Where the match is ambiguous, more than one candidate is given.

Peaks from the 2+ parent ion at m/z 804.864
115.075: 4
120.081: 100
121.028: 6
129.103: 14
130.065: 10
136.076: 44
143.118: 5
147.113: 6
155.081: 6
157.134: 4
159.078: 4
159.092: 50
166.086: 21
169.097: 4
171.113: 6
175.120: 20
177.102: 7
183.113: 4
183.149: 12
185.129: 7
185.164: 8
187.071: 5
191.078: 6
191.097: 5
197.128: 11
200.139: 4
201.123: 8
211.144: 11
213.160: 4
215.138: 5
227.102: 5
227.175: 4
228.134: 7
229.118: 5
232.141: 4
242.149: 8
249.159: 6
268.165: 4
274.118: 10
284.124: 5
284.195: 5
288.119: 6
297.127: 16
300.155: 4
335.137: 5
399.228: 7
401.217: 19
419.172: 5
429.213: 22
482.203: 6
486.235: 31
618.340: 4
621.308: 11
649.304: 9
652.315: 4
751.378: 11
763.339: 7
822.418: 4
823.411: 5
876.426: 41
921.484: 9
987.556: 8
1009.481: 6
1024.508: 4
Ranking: {"[Gln->pyro-Glu]-QIGFGYNIYSWMF": 0.99}
Modified residues: cyclisation to pyroglutamate on the N-terminus
Molecular formula: C80H101N15O19S
Share of listed intensity explained: 60%
Bonds covered: 7 of 12
Measured neutral mass: 1607.713 Da
Residues the ladder does not order: Q1-F4, Y9-W11
Fragment matches:
  120.081 imm. F
  136.076 imm. Y
  143.118 int. IG-CO
  159.092 imm. W
  166.086 y1
  171.113 int. IG
  197.128 a2
  200.139 int. NI-CO
  228.134 int. NI
  274.118 int. SW
  297.127 y2
  335.137 int. GYN
  401.217 a4
  429.213 b4
  482.203 int. FGYN
  486.235 b5
  621.308 a6
  649.304 b6
  763.339 b7
  876.426 b8

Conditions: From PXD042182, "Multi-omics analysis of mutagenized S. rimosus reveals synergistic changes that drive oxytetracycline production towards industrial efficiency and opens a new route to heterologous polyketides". The sample is from Streptomyces rimosus subsp. rimosus. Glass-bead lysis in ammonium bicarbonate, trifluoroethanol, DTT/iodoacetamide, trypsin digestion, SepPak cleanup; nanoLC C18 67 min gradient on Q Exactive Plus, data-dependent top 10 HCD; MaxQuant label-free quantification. Proteins were digested with trypsin. The software merged each recognised isotope cluster into one peak at charge 1.